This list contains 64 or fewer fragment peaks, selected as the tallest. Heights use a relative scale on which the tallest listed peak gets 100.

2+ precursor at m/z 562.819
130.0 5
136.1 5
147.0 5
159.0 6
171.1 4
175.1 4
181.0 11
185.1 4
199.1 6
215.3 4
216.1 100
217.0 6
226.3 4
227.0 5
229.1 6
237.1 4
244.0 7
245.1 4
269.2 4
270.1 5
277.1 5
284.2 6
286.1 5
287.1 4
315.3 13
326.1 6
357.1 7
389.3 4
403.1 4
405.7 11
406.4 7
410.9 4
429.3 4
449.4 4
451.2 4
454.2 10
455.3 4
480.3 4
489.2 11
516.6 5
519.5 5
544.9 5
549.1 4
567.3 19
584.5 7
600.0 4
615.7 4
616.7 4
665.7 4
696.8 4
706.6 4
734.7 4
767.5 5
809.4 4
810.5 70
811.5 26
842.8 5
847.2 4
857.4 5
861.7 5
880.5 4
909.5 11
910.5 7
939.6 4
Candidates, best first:
1. SQVPEVQLPK 99%
Modified residues: none
Matched intensity: 52%
Cleavages seen: 5 of 9
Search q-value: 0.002
From protein: Periaxin (Prx, O55103)
Precursor neutral mass: 1123.623 Da
Termini: one end was not made by the enzyme
Fragment ions: 216.1 (b2), 810.5 (y7), 811.5 (y7 iso1), 567.3 (y5-NH3), 315.3 (b3), 909.5 (y8), 405.7 (y7++), 584.5 (y5), 910.5 (y8 iso1), 244.0 (y2), 199.1 (b2-NH3), 147.0 (y1)

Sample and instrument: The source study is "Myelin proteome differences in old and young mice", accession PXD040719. The sample analysed here came from Mus musculus. The sample: strain: C57BL/6J; material: sciatic nerve myelin fraction (pooled nerves); extract: myelin isolated by sucrose gradient ultracentrifugation. The proteins were cleaved with trypsin. Acquisition: HCD on Orbitrap Fusion Lumos. Fragment masses are of low resolution, good to about 0.5 m/z.